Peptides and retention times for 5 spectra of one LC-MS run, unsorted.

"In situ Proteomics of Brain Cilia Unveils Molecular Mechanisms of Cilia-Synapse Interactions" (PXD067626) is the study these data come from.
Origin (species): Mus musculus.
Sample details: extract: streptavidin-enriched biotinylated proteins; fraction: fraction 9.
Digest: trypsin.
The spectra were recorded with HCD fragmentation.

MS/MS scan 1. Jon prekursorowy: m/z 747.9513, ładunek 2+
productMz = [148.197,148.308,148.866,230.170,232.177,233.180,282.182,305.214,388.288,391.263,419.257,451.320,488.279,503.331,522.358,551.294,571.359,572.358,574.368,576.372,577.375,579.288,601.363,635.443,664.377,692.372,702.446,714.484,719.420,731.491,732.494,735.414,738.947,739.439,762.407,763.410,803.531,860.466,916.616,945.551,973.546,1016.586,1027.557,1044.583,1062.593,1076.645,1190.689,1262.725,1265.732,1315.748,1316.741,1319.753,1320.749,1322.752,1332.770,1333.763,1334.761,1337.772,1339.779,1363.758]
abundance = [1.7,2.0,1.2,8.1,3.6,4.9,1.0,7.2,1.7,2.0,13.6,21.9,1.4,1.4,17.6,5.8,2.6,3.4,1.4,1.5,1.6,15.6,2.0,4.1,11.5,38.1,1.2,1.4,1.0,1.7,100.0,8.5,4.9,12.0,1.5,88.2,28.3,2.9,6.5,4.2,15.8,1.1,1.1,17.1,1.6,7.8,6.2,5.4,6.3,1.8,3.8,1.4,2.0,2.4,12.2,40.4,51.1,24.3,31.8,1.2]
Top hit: [TMTpro]-NC[Carbamidomethyl]LAPLAK[TMTpro]
P(correct): 99%
Interpreted peaks: 732.494 [y4]; 763.410 [b4]; 692.372 [b3]; 803.531 [y5]; 451.320 [y1]; 522.358 [y2]; 1044.583 [b7]; 973.546 [b6]; 579.288 [b2]; 419.257 [b1]; 739.439 [precursor-17^2]; 664.377 [a3]; 735.414 [a4]; 1076.645 [y7]; 305.214 [whole tag]; 916.616 [y6]; 551.294 [a2]; 738.947 [precursor-18^2]; 945.551 [a6]; 635.443 [y3]; 860.466 [b5]; 391.263 [a1]; 714.484 [y4-18]; 1016.586 [a7]; 1027.557 [b7-17]; 282.182 [LAP internal]
Retention time: 49.5 min

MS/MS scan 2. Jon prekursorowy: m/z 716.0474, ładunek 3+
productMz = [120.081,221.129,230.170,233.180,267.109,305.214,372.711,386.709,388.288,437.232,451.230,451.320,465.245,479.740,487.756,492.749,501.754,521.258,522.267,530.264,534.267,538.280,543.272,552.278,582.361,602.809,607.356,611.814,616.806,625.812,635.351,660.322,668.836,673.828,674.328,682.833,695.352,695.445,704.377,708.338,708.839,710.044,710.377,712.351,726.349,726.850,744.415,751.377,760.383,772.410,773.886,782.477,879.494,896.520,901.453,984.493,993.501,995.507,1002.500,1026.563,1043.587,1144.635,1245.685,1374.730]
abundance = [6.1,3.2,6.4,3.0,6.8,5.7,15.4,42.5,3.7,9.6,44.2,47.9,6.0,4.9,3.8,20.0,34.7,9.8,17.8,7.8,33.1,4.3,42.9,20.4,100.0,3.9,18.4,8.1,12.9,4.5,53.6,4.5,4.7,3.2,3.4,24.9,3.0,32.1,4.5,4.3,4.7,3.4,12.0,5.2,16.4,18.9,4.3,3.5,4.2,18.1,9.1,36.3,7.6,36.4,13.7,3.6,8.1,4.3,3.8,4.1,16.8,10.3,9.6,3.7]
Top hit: [TMTpro]-C[Carbamidomethyl]GIHETTFNSIMK[TMTpro]
P(correct): 99%
Interpreted peaks: 582.361 [y2]; 635.351 [b3]; 451.320 [y1]; 451.230 [b5^2]; 543.272 [b7-18^2]; 386.709 [b4^2]; 896.520 [y5]; 782.477 [y4]; 501.754 [b6^2]; 695.445 [y3]; 682.833 [b9^2]; 552.278 [b7^2]; 492.749 [b6-18^2]; 726.850 [b10^2 isotope]; 607.356 [a3]; 772.410 [b4]; 522.267 [b2]; 1043.587 [y6]; 726.349 [b10^2]; 901.453 [b5]; 616.806 [b8-18^2]; 710.377 [precursor-17^3]; 1144.635 [y7]; 1245.685 [y8]; 773.886 [b11-18^2]; 879.494 [y5-17]; 267.109 [HE internal]; 120.081 [immonium F]; 465.245 [b1]; 305.214 [whole tag]; 625.812 [b8^2]; 744.415 [a4]; 1026.563 [y6-17]; 1002.500 [b6]; 1374.730 [y9]; 984.493 [b6-18]; 674.328 [b9-18^2 isotope]; 710.044 [precursor-18^3]; 673.828 [b9-18^2]
Retention time: 56.4 min

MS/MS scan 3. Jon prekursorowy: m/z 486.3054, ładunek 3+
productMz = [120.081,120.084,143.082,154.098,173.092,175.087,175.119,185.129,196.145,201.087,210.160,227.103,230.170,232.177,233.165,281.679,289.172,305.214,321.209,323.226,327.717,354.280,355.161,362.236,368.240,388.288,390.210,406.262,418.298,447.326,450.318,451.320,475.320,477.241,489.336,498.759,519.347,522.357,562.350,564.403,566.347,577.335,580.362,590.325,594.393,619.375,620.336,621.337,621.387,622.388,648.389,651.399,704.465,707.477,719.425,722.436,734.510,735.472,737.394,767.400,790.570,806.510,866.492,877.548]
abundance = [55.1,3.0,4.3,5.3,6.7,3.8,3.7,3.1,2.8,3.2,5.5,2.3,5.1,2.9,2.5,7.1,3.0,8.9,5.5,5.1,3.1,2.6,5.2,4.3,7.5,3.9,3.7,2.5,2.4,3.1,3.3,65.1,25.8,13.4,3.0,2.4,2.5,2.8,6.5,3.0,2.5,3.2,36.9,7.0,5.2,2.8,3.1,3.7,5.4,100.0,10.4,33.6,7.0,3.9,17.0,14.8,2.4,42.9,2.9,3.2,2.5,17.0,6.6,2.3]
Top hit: [TMTpro]-GIFLAAEK[TMTpro]
P(correct): 99%
Interpreted peaks: 622.388 [b3]; 451.320 [y1]; 120.081 [immonium F]; 735.472 [b4]; 580.362 [y2]; 651.399 [y3]; 475.320 [b2]; 806.510 [b5]; 722.436 [y4]; 305.214 [whole tag]; 281.679 [y2-18^2]; 173.092 [AE-28 internal]; 562.350 [y2-18]; 594.393 [a3]; 362.236 [b1]; 143.082 [AA internal]; 707.477 [a4]; 201.087 [AE internal]; 447.326 [a2]; 185.129 [LA internal]; 877.548 [b6]
Retention time: 66.2 min

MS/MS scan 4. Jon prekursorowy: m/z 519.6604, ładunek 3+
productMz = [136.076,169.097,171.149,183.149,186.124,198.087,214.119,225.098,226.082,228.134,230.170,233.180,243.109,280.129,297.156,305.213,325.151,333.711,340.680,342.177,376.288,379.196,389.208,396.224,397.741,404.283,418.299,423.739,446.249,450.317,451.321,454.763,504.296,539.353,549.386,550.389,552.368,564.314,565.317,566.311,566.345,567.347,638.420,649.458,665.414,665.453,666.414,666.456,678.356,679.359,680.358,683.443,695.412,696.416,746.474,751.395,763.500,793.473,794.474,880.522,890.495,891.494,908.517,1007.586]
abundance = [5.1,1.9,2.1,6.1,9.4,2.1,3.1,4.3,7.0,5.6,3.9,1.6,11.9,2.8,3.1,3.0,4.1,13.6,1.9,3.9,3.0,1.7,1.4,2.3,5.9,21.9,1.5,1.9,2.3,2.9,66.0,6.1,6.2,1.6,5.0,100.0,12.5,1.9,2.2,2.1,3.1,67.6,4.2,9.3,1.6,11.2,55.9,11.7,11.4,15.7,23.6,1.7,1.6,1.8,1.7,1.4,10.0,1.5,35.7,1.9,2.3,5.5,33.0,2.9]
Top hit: [TMTpro]-VYVQNVVK[TMTpro]
P(correct): 99%
Interpreted peaks: 550.389 [y2]; 567.347 [b2]; 451.321 [y1]; 666.414 [b3]; 794.474 [b4]; 908.517 [b5]; 404.283 [b1]; 243.109 [QN internal]; 763.500 [y4]; 186.124 [NV-28 internal]; 649.458 [y3]; 228.134 [VQ internal]; 891.494 [b5-17]; 136.076 [immonium Y]; 638.420 [a3]; 342.177 [VQN internal]; 214.119 [NV internal]; 305.213 [whole tag]; 376.288 [a1]; 1007.586 [b6]; 880.522 [a5]; 746.474 [y4-17]; 539.353 [a2]
Retention time: 52.9 min

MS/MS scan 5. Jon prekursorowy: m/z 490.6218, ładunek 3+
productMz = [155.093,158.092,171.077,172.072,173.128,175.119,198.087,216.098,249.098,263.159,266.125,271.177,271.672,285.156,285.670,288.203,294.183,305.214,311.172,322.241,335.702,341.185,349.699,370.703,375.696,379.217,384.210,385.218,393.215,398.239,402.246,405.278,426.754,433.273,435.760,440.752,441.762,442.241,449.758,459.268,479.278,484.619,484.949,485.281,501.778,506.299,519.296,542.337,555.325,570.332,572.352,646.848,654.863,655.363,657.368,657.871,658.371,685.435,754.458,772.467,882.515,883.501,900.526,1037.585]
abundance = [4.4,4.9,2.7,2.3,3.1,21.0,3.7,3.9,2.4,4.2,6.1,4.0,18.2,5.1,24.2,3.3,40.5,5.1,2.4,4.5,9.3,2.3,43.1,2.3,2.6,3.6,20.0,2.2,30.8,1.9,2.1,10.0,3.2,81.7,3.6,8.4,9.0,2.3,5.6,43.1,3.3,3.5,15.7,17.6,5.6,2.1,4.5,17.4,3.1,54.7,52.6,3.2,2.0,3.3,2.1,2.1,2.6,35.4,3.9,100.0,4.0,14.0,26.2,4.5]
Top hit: [TMTpro]-QHQSLLGNIR
P(correct): 99%
Interpreted peaks: 772.467 [y7]; 433.273 [b1]; 570.332 [b2]; 572.352 [y5]; 459.268 [y4]; 349.699 [b3^2]; 685.435 [y6]; 393.215 [b4^2]; 900.526 [y8]; 285.670 [b2^2]; 175.119 [y1]; 384.210 [b4-18^2]; 485.281 [precursor-17^3 isotope]; 542.337 [a2]; 484.949 [precursor-17^3]; 883.501 [y8-17]; 405.278 [a1]; 441.762 [y8-18^2]; 440.752 [b5-18^2]; 266.125 [HQ internal]; 449.758 [b5^2]; 305.214 [whole tag]; 285.156 [LGN internal]; 158.092 [y1-17]; 519.296 [y9^2]; 1037.585 [y9]; 882.515 [y8-18]; 271.177 [y2-17]; 754.458 [y7-18]; 216.098 [QS internal]; 198.087 [QS-18 internal]; 484.619 [precursor-18^3]; 288.203 [y2]; 555.325 [y5-17]; 442.241 [y4-17]; 172.072 [GN internal]; 341.185 [b3-17^2]; 385.218 [y3-17]; 402.246 [y3]; 506.299 [b6^2]; 398.239 [LLGN internal]
Retention time: 29.0 min